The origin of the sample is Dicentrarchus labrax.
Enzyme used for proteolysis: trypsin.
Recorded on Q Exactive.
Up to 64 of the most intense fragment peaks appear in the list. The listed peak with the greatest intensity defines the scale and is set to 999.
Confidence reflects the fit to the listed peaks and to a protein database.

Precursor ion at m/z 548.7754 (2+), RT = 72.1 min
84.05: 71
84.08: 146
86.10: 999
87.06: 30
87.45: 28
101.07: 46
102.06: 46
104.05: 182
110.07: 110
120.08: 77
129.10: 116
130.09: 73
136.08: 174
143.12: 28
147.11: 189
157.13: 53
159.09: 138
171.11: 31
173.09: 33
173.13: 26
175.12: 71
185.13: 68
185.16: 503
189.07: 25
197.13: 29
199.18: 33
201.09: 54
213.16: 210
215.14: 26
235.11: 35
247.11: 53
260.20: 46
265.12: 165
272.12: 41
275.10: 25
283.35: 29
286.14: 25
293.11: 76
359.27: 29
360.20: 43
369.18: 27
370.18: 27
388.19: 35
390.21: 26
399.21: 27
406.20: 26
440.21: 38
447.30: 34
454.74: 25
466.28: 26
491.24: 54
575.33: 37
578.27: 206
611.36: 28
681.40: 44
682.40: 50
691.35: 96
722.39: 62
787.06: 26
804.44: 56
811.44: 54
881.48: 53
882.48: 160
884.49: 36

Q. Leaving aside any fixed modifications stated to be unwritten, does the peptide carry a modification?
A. Nope.

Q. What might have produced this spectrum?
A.
  EYLLSMANR (high)

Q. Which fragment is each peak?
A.
m/z 84.05: imm. E-H2O
m/z 86.10: imm. L/I
m/z 87.06: imm. N
m/z 102.06: a1
m/z 104.05: imm. M
m/z 136.08: imm. Y
m/z 175.12: y1
m/z 265.12: a2
m/z 275.10: b2-H2O
m/z 293.11: b2
m/z 360.20: y3
m/z 388.19: b3-H2O
m/z 406.20: b3
m/z 491.24: y4
m/z 578.27: y5
m/z 691.35: y6
m/z 804.44: y7

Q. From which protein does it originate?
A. peptidylprolyl isomerase (ppig, A0A8P4K803), residues 107 to 115.

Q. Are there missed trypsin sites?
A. Count: 0.

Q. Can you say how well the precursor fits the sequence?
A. The theoretical value, m/z 548.7764, yields a relative error of -1.9 ppm.